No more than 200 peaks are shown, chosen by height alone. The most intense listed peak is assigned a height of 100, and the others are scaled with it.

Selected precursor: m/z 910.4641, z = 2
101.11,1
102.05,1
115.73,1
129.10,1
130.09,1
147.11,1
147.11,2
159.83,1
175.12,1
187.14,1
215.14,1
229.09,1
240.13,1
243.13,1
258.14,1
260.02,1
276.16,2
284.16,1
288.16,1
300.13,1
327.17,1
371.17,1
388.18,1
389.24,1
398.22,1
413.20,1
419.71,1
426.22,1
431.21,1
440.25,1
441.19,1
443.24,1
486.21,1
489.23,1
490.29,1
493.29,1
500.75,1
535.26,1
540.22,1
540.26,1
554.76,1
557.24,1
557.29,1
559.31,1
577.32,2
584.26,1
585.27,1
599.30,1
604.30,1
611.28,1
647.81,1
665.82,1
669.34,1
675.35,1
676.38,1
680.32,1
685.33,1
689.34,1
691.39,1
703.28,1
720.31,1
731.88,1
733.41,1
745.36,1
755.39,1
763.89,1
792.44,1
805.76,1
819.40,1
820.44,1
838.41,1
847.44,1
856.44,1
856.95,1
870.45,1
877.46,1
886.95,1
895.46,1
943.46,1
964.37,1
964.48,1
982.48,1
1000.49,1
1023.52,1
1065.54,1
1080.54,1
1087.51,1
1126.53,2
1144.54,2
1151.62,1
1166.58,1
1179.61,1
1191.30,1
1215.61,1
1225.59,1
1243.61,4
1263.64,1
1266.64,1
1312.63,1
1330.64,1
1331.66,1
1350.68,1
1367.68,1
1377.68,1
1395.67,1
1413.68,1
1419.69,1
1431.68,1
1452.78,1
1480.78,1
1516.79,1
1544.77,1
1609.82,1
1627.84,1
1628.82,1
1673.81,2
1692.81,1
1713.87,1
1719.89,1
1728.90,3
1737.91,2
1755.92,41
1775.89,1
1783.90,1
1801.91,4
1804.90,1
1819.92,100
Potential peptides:
#1 (ac)-MRINPTTSGSGVSTLEK | fairly confident
Modifications: acetylation on the N-terminus
Formula: C75H130N22O28S
Theoretical neutral mass: 1818.9146 Da
Error: -0.5 ppm
Matched intensity: 67%
Neutral mass: 1818.914 Da
Order not shown by the fragments: M1-I3
Assigned peaks:
147.11	y1
276.16	y2
389.24	y3
490.29	y4
577.32	y5
676.38	y6
733.41	y7
820.44	y8
877.46	y9
964.48	y10
1065.54	y11
1166.58	y12
1263.64	y13
1377.68	y14
443.24	b3
557.29	b4
755.39	b6
856.44	b7
943.46	b8
1000.49	b9
500.75	b9(2+)
1087.51	b10
1144.54	b11
1243.61	b12
1330.64	b13
665.82	b13(2+)
1431.68	b14
1544.77	b15
1673.81	b16
129.10	y1-H2O
130.09	y1-NH3
258.14	y2-H2O
559.31	y5-H2O
426.22	b3-NH3
540.26	b4-NH3
982.48	b9-H2O
535.26	b10-H2O(2+)
1126.53	b11-H2O
1225.59	b12-H2O
1312.63	b13-H2O
1413.68	b14-H2O
763.89	b15-H2O(2+)
1215.61	a12
1819.92	precursor
101.11	immonium K
102.05	immonium E

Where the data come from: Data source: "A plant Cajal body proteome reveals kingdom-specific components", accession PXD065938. Species sampled: Nicotiana benthamiana. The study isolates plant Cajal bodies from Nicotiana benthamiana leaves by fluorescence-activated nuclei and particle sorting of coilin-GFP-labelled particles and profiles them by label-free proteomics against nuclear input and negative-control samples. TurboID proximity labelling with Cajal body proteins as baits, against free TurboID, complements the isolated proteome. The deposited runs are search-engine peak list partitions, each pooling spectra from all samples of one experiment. Sample details: material: leaf nuclear fractions and isolated Cajal bodies; extract: fluorescence-activated sorted nuclei and particles, crosslink reversed; method: label-free, Orbitrap Exploris 480, top20 HCD; pooled peak list. Protease for the digest: trypsin. Charge deconvolution was applied to those fragments whose charge was readable.